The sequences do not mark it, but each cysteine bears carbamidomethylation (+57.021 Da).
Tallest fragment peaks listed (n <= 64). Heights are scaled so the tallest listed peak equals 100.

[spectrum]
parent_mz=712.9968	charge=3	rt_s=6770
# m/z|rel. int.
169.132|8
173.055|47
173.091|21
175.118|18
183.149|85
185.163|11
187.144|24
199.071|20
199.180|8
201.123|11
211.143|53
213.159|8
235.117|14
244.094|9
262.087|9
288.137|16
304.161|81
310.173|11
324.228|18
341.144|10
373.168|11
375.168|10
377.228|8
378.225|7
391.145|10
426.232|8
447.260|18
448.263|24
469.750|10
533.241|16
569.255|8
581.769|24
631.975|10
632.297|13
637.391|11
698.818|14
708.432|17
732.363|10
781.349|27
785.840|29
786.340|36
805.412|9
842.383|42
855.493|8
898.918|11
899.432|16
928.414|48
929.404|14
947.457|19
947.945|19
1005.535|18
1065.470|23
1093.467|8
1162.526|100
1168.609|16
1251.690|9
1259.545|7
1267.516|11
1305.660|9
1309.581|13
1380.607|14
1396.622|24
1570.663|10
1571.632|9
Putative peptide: NGAPIIM[+15.9949]S[+27.9949]FPHFYQADER
Est. probability: 45%
Runners-up: [+27.9949]-NGAPIIM[+15.9949]SFPHFYQADER (prob. 15%)
Measured neutral mass: 2135.969 Da
Peaks accounted for for the first candidate:
175.118: y1
304.161: y2
324.228: PII internal
533.241: y8++
581.769: y9++
632.297: y15+++
781.349: y6
786.340: y12++
899.432: y14++
928.414: y7
947.945: y15++
1065.470: y8
1162.526: y9
1309.581: y10
1571.632: y12

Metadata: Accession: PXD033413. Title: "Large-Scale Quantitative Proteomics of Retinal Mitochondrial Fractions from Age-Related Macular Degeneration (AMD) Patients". Source organism: Homo sapiens. Conditions of this sample: material: retinal pigment epithelium, organelle-enriched fraction; clinical group: early AMD (Minnesota Grading System stage 2). Peptides were produced with trypsin as the protease. MS used: Orbitrap Fusion Lumos.